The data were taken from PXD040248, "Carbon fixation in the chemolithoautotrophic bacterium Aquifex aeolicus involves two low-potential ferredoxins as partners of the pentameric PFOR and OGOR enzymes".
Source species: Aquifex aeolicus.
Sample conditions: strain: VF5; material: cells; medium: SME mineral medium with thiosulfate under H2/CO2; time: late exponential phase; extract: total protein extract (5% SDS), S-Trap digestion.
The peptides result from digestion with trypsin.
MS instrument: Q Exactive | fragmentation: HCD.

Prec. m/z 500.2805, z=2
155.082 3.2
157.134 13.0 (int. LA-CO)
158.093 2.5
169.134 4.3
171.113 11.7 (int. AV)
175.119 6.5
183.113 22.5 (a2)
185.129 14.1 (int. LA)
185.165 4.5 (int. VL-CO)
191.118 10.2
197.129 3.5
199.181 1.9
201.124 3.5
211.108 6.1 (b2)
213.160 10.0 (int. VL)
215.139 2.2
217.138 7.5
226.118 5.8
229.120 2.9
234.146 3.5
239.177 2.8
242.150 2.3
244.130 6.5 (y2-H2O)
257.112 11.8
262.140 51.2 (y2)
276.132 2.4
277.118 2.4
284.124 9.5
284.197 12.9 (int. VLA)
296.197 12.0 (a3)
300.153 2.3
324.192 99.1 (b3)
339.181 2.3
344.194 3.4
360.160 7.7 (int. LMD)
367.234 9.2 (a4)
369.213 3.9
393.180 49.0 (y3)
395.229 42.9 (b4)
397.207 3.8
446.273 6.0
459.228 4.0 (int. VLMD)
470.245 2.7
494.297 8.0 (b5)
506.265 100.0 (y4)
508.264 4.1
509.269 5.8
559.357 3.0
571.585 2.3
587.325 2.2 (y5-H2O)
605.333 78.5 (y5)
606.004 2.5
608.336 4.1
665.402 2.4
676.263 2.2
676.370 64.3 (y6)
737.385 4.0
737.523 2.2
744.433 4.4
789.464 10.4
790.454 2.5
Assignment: [Gln->pyro-Glu]-QVLAVLMDK 99%
Mass error: -0.6 ppm
Explained intensity: 79%
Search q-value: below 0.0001
Protein match: TldD protein (tldD, O67819)
Location: 135-143
Precursor neutral mass: 998.546 Da
Residues the ladder does not order: Q1-V2, D8-K9